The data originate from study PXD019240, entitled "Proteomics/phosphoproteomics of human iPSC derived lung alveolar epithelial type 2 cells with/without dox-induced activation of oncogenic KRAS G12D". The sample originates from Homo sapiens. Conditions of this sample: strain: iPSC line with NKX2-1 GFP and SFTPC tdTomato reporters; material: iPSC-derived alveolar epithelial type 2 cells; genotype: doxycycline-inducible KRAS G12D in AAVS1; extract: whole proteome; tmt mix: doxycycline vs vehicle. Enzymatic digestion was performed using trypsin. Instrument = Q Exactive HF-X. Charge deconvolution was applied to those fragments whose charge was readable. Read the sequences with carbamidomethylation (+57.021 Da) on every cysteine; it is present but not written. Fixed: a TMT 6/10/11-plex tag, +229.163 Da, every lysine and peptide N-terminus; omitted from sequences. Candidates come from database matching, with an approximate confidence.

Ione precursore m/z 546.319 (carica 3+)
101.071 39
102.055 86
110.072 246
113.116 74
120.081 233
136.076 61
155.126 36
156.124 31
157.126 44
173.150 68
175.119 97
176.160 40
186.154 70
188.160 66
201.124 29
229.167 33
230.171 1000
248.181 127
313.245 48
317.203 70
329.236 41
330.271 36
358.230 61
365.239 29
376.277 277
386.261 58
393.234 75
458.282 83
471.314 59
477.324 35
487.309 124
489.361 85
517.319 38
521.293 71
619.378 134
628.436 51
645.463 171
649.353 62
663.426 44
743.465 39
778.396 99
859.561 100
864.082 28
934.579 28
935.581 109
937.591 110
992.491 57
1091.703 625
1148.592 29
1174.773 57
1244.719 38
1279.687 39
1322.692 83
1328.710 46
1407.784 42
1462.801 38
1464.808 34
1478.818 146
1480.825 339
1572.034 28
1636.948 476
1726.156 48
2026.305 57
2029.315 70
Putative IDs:
1. YQQEVDRIK (confidence 99%)
Backbone bonds with an ion: 7 of 8 | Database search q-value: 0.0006
Labelled peaks:
ion	m/z
y1+	376.277
y2+	489.361
y3+	645.463
y5+	859.561
y8+	1244.719
b1+	393.234
b2+	521.293
b3+	649.353
b4+	778.396
b6+	992.491
b7+	1148.592
y3-NH3+	628.436
y4-NH3+	743.465
a1+	365.239
p+	1636.948
imm(Q)	101.071
imm(E)	102.055
imm(Y)	136.076
intact tag	230.171